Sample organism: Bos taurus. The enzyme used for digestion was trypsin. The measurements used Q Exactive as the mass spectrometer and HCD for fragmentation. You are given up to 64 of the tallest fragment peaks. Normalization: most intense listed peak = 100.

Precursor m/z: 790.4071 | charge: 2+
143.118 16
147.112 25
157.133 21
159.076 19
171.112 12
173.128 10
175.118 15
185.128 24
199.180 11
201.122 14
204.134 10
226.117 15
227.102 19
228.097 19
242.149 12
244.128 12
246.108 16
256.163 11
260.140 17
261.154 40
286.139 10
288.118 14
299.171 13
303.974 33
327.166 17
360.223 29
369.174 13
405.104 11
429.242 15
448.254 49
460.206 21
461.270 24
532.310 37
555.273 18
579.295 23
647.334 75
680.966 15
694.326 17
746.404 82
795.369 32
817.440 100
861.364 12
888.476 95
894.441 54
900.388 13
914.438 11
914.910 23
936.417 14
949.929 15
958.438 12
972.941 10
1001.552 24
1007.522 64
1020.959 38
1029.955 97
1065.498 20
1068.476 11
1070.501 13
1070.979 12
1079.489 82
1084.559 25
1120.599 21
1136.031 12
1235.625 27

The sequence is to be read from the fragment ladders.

Neutral mass 1578.800 Da (precursor m/z 790.4071, 2+).

y ladder (C-terminus first), start = water + proton (19.018):
y1 147.112: +128.094 = K
y2 204.134: +57.022 = G
y4 448.254: +244.120 = possibly F + P, or L/I + M (order not shown)
y5 579.295: +131.041 = M
y6 694.326: +115.031 = D
y7 795.369: +101.043 = T
y8 894.441: +99.072 = V
y9 1007.522: +113.081 = L/I
y10 1120.599: +113.077 = L/I
y11 1235.625: +115.026 = D
Interval from the last y ion to the full peptide (MH+): 344.18 = an unassigned stretch

b-ion ladder, read starting at the N-terminus, from a single proton (1.007):
b2 159.076: +158.069 = possibly A + S, or G + T (order not shown)
b3 246.108: +87.032 = S
b5 460.206: +214.098 = possibly D + V (order not shown)

Across the two ladders, b 246.108 to the complement of y 1235.625: 99.08 = V

Result: [158.069 Da]SVDLLVTDM[244.120 Da]GK, incomplete where a mass is shown. Leu and Ile weigh the same, so both are written L.

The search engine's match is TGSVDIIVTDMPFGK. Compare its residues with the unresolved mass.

158.069 = TG (calculated 158.069)
244.120 = PF (calculated 244.121)
Total: 1578.796 Da calculated, 1578.800 Da from the precursor.

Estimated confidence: 99%
Annotation:
147.112 y1
159.076 b2
204.134 y2
226.117 int GSV-H2O
228.097 b3-H2O
244.128 int GSV
246.108 b3
327.166 b4-H2O
448.254 y4
460.206 b5
555.273 b6-H2O
579.295 y5
694.326 y6
795.369 y7
894.441 y8
1007.522 y9
1120.599 y10
1235.625 y11